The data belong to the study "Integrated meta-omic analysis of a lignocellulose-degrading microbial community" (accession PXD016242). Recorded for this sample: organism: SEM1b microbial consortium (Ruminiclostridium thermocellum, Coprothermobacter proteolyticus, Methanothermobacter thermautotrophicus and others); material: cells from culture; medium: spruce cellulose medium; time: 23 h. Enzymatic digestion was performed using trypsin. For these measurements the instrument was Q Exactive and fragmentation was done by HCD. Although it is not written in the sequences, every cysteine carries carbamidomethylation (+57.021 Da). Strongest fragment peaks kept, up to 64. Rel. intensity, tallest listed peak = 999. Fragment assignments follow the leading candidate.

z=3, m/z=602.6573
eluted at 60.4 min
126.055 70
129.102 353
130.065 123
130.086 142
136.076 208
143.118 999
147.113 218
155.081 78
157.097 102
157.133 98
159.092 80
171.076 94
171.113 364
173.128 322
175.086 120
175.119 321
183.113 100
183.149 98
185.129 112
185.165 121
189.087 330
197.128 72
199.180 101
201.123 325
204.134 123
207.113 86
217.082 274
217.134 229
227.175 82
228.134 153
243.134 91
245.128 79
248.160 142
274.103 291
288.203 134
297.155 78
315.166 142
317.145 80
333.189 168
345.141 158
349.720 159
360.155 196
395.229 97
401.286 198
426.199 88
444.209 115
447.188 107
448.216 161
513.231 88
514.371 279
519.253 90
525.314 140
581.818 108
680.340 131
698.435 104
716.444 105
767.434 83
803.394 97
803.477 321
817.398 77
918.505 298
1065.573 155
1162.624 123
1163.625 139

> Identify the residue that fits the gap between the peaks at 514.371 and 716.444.
The gap equals 202.073 and corresponds to tryptophan (W) with oxidation, which has a residue mass of 202.074.

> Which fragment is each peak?
175.12 -> y_1; 288.20 -> y_2; 401.29 -> y_3; 514.37 -> y_4; 716.44 -> y_5; 803.48 -> y_6; 918.51 -> y_7; 1065.57 -> y_8; 1162.62 -> y_9; 581.82 -> y_9^2+; 217.08 -> b_2; 274.10 -> b_3; 345.14 -> b_4; 444.21 -> b_5; 426.20 -> b_5-H2O; 189.09 -> a_2; 317.15 -> a_4; 228.13 -> internal GAV; 360.16 -> internal PFD; 447.19 -> internal SPFD; 159.09 -> imm(W); 1163.63 -> y_9 M+1

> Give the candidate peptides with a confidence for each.
SEGAVLSPFDSW(ox)LILR (fairly high)

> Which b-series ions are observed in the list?
b2, b3, b4 and b5.

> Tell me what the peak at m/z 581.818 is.
The peak at m/z 581.818 is assigned to y_9^2+, which represents the last 9 residues (PFDSWLILR), charge 2+.